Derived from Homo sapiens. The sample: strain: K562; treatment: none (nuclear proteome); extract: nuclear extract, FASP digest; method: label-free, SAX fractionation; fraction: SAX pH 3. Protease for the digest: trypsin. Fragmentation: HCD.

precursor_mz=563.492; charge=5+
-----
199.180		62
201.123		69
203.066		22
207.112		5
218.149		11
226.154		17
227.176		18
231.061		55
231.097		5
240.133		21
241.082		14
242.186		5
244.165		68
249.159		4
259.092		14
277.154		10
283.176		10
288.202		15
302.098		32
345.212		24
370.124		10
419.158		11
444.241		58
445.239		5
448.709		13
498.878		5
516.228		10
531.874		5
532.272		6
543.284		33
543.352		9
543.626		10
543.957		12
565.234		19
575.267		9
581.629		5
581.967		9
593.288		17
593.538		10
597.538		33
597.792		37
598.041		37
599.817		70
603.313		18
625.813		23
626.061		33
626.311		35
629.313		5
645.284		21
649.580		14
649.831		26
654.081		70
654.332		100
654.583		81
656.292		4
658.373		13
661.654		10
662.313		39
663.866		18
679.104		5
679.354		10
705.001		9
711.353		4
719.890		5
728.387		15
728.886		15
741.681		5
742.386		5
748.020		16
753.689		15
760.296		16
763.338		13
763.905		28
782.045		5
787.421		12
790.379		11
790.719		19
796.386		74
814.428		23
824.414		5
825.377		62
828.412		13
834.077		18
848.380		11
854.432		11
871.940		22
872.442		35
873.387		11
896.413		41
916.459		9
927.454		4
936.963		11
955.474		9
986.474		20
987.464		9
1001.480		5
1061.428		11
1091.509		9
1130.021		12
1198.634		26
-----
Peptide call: TVIIKEEEEDTAEKPGKEEDVVTPK
Conf.: secure, 99%
Mods: none | Chemical formula: C121H201N29O47 | Bond coverage: 17 of 24 | Protein: Mediator of DNA damage checkpoint protein 1 (MDC1, Q14676) | Protein's organism: Homo sapiens | Observed mass: 2812.424 Da
Peak assignments: b(2) = 201.12, y(2)-18 = 226.15, y(2) = 244.17, int KPG = 283.18, y(3) = 345.21, int KEEE = 516.23, y(15)^3+ = 543.28, y(5) = 543.35, y(16)^3+ = 581.63, y(16)^3+ M+1 = 581.97, y(11)^2+ = 599.82, y(6) = 658.37, y(12)^2+ = 663.87, y(13)^2+ = 728.39, y(13)^2+ M+1 = 728.89, y(20)^3+ = 753.69, y(14)^2+ = 763.91, y(7) = 787.42, b(21)^3+ = 790.72, y(21)^3+ = 796.39, y(15)^2+ = 814.43, y(22)^3+ = 834.08, y(16)^2+ = 871.94, y(16)^2+ M+1 = 872.44, y(8) = 916.46, y(17)-18^2+ = 927.45, y(20)^2+ = 1130.02, y(11) = 1198.63